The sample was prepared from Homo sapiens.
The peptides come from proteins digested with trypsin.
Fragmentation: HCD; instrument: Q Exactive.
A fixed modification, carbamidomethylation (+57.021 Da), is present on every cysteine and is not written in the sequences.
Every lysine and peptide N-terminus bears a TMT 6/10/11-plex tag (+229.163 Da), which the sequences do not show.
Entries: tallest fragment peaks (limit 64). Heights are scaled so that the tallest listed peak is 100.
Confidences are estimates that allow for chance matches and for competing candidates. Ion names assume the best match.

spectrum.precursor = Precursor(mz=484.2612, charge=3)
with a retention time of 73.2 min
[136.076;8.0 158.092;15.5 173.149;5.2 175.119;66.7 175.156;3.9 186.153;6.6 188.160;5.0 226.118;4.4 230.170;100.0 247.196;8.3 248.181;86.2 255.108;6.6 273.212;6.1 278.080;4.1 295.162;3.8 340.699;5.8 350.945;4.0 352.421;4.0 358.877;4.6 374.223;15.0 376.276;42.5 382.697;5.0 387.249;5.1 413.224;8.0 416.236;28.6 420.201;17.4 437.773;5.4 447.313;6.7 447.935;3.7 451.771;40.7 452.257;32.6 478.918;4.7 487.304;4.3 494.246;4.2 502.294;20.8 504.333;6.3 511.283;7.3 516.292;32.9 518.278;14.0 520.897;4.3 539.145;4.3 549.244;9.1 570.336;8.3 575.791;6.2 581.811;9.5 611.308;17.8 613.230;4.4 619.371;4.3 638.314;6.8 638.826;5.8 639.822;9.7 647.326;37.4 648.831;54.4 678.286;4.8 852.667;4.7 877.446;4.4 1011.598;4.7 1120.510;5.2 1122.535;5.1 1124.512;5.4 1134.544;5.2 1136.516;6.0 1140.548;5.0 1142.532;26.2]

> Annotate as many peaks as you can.
175.119 y1; 420.201 y3; 549.244 y4; 678.286 y5; 518.278 y6(2+); 575.791 y7(2+); 416.236 b2; 387.249 b3(2+); 451.771 b4(2+); 516.292 b5(2+); 581.811 b6(2+); 638.826 b7(2+); 158.092 y1-NH3; 273.212 a1; 230.170 whole tag

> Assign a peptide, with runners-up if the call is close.
ADKEEMNR (very high)

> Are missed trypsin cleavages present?
1 altogether: after K3.

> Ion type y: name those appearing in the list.
y1, y3, y4, y5, y6 and y7.